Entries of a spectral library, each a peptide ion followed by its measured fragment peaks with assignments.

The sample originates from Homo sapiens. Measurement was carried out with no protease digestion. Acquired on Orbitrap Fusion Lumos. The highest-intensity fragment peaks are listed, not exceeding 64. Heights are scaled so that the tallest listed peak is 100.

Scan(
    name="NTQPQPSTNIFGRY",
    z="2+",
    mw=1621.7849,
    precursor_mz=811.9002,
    peak_list={1279.640: (100.0, "y11"), 1054.528: (46.2, "y9"), 1389.690: (8.0, "y12-H2O"), 226.118: (6.4, "internal QP"), 326.144: (4.8, "b3-H2O"), 542.271: (4.5, "y4"), 344.155: (4.3, "b3"), 101.071: (3.9, "Imm-Q"), 1182.583: (3.6, "y10"), 216.097: (3.5, "b2"), 198.087: (2.9, "b2-H2O"), 527.769: (2.9, "y9++"), 695.850: 1.9, 395.203: (1.7, "y3"), 188.103: (1.5, "a2"), 1607.956: 1.5, 1407.704: (1.4, "y12"), 1538.882: 1.4, 1548.087: 1.4, 233.124: 1.3, 1253.831: 1.3, 1183.293: 1.3, 1432.764: 1.2, 999.436: 1.2, 1034.974: 1.2, 655.356: (1.2, "y5"), 327.128: (1.2, "b3-NH3"), 1098.566: 1.2, 899.019: 1.1, 618.739: 1.1, 353.148: 1.1, 755.570: 1.1, 713.718: 1.1, 650.224: 1.1, 359.503: 1.0, 694.720: 1.0, 746.336: 1.0, 901.560: 1.0}
)
ID confidence: 99%

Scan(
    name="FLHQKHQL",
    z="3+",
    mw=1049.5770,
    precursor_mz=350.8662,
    peak_list={120.081: (100.0, "Imm-F"), 790.430: (49.1, "y6"), 773.412: (33.3, "b6-H2O"), 110.071: (27.9, "Imm-H"), 513.267: 22.1, 251.150: (18.5, "internal LH"), 677.345: 16.1, 903.514: (14.7, "y7"), 233.164: (14.1, "a2"), 886.487: (13.5, "y7-NH3"), 614.316: 11.6, 266.125: (11.2, "internal HQ"), 755.394: 11.1, 626.351: 11.1, 642.315: 10.9, 397.218: (10.7, "y3"), 242.149: (10.3, "y2-H2O"), 319.139: 10.0, 394.219: (9.8, "internal HQK"), 636.346: (9.6, "y5-NH3"), 231.124: 9.5, 659.339: 9.4, 362.181: 9.2, 653.372: (8.6, "y5"), 169.133: 8.6, 603.287: 8.0, 727.398: 7.5, 243.133: (7.3, "y2-NH3"), 234.123: 7.3, 166.061: 6.8, 548.305: 6.5, 223.155: (6.0, "internal LH-CO"), 197.128: 5.2, 504.220: 5.0, 661.387: 4.9, 491.271: 4.7, 738.365: 4.6, 379.207: (4.6, "y3-H2O"), 136.076: 4.3, 249.098: 4.2, 525.314: (4.0, "y4"), 359.181: 3.8, 422.213: 3.8, 635.361: 3.7, 531.278: (3.5, "internal HQKH"), 619.318: 3.5, 155.092: 3.5, 260.160: (3.4, "y2"), 132.102: (3.4, "y1"), 505.254: 3.4, 311.170: 3.3, 376.209: 3.3, 386.714: 3.1, 323.146: 2.9, 618.333: 2.9, 239.150: 2.7, 390.176: 2.6, 522.278: (2.6, "internal QKHQ"), 372.716: 2.5, 609.263: 2.5, 377.191: 2.5, 373.209: 2.4, 858.499: 2.3, 129.102: 2.2}
)
ID confidence: 99%

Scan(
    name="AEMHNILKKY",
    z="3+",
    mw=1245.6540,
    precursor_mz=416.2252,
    peak_list={1046.579: (100.0, "y8"), 915.541: (88.3, "y7"), 1157.614: (70.4, "y9-H2O"), 129.102: 69.1, 173.092: (64.4, "a2"), 548.318: 42.0, 1175.621: (41.6, "y9"), 310.175: (41.1, "y2"), 269.106: (38.3, "internal MH"), 778.480: (34.9, "y6"), 734.466: 32.1, 136.076: (28.8, "Imm-Y"), 201.087: (28.5, "b2"), 994.545: 23.0, 865.505: 22.1, 438.270: (20.5, "y3"), 155.081: 20.2, 1246.656: (18.1, "precursor"), 976.539: 16.5, 1083.594: 16.2, 496.232: (16.1, "internal MHNI"), 607.265: 15.7, 668.318: (15.5, "a6"), 551.354: (15.3, "y4"), 383.149: (14.7, "internal MHN"), 883.510: 14.0, 609.316: 13.7, 110.071: (13.5, "Imm-H"), 625.275: 12.8, 242.186: (12.0, "internal LK"), 597.407: 11.9, 257.196: (11.6, "internal KK"), 583.228: (10.8, "b5"), 494.181: 10.1, 451.265: 10.0, 182.081: (9.9, "y1"), 664.439: (9.5, "y5"), 696.312: (9.1, "b6"), 1011.548: 9.1, 341.218: (9.0, "internal NIL"), 252.108: (8.9, "internal HN"), 365.192: (8.4, "internal HNI"), 478.277: (8.4, "internal HNIL"), 1140.590: 8.3, 512.191: (7.7, "internal EMHN"), 738.357: 7.7, 720.346: 7.5, 293.149: (7.4, "y2-NH3"), 606.374: 7.3, 898.515: (7.3, "y7-NH3"), 228.134: (7.2, "internal NI"), 1017.532: 7.2, 398.148: (6.9, "internal EMH"), 233.095: 6.6, 778.406: 6.6, 252.080: 6.5, 241.111: (6.4, "internal MH-CO"), 380.139: (6.3, "internal EMH-H2O"), 649.365: 6.2, 907.502: 6.1, 240.134: 5.8, 524.295: (5.7, "b9-H2O++"), 102.055: (5.7, "Imm-E"), 468.237: 5.4}
)
ID confidence: 99%